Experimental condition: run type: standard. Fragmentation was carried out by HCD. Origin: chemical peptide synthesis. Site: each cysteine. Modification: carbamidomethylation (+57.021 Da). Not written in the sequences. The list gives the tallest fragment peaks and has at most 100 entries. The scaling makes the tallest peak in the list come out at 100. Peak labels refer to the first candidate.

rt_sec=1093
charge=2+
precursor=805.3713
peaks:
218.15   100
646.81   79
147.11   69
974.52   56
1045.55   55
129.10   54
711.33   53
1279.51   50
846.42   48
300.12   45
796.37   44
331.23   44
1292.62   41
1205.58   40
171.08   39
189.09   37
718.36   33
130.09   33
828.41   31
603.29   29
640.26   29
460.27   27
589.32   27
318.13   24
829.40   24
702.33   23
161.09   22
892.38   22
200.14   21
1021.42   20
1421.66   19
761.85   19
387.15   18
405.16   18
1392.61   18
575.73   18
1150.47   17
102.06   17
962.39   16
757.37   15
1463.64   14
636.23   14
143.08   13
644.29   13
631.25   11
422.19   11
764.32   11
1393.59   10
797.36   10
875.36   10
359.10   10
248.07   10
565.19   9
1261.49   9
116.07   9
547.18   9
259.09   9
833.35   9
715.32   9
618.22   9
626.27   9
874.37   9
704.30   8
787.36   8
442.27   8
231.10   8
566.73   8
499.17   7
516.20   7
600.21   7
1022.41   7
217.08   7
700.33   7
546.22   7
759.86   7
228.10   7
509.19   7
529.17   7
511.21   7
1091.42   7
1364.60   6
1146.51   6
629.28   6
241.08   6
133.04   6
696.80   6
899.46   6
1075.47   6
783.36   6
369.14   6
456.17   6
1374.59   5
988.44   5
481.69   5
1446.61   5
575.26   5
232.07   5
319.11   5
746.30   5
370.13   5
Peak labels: {"y1": 147.11, "y2": 218.15, "y3": 331.23, "y4": 460.27, "y5": 589.32, "y6": 718.36, "y7": 846.42, "y8": 974.52, "y9": 1045.55, "y10": 1205.58, "y10^2": 603.29, "y11": 1292.62, "y11^2": 646.81, "y12": 1421.66, "y12^2": 711.33, "y13^2": 761.85, "b2": 189.09, "b3": 318.13, "b4": 405.16, "b5": 565.19, "b6": 636.23, "b7": 764.32, "b8": 892.38, "b9": 1021.42, "b9^2": 511.21, "b10": 1150.47, "b10^2": 575.73, "b11": 1279.51, "b11^2": 640.26, "b12": 1392.61, "b12^2": 696.80, "b13": 1463.64, "y1-H2O": 129.10, "y1-NH3": 130.09, "y2-H2O": 200.14, "y4-H2O": 442.27, "y7-H2O": 828.41, "y7-NH3": 829.40, "y12-H2O^2": 702.33, "b2-H2O": 171.08, "b3-H2O": 300.12, "b4-H2O": 387.15, "b5-H2O": 547.18, "b6-H2O": 618.22, "b8-H2O": 874.37, "b8-NH3": 875.36, "b10-H2O^2": 566.73, "b11-H2O": 1261.49, "b11-H2O^2": 631.25, "b12-H2O": 1374.59, "b13-NH3": 1446.61, "a2": 161.09, "a12": 1364.60, "p-H2O^2": 796.37, "int(ES)": 217.08, "int(TE)": 231.10, "int(CA)": 232.07, "int(EE-H2O)": 241.08, "int(SC)": 248.07, "int(EE)": 259.09, "int(SCA)": 319.11, "int(QEEE)": 516.20, "immonium E": 102.06, "immonium C(cam)": 133.04}
Sequence: STESCAKQEEELAK
P(correct): 99%
Chemical formula: C64H108N18O28S | Theoretical neutral mass: 1608.7301 Da | Share of listed intensity explained: 85% | Bond coverage: 13 of 13